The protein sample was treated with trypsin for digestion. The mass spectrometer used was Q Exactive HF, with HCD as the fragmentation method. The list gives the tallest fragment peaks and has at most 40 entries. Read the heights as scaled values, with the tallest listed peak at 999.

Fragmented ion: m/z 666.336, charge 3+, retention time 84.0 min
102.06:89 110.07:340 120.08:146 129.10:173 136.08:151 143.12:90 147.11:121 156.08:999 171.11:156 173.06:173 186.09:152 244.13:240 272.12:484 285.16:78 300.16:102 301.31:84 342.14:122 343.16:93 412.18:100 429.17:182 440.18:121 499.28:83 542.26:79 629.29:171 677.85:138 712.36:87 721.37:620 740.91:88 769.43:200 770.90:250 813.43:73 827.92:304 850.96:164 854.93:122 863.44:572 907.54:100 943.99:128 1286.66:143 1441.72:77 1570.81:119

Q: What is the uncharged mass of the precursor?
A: M = (m/z − 1.00728) × 3 = 1995.986 Da.

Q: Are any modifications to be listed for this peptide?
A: No, nothing to report.

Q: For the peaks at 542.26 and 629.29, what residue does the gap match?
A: The interval measures 87.03 and matches serine (S), residue mass 87.03.

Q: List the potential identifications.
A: DGVANVSIEDRVISLSGEH (prob. 99%)

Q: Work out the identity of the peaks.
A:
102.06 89 E immonium
110.07 340 H immonium
120.08 146 ?
129.10 173 ?
136.08 151 ?
143.12 90 internal VA-CO
147.11 121 ?
156.08 999 y1+
171.11 156 internal VA
173.06 173 b2+
186.09 152 internal AN
244.13 240 a3+
272.12 484 b3+
285.16 78 internal VAN
300.16 102 ?
301.31 84 ?
342.14 122 y3+
343.16 93 b4+
412.18 100 ?
429.17 182 y4+
440.18 121 b5-NH3+
499.28 83 y9++
542.26 79 y5+
629.29 171 y6+
677.85 138 y12++
712.36 87 y13-H2O++
721.37 620 y13++
740.91 88 ?
769.43 200 ?
770.90 250 y14++
813.43 73 ?
827.92 304 y15++
850.96 164 ?
854.93 122 y16-NH3++
863.44 572 y16++
907.54 100 ?
943.99 128 ?
1286.66 143 ?
1441.72 77 y13+
1570.81 119 ?

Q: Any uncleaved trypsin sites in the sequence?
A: Yes, 1: after R11.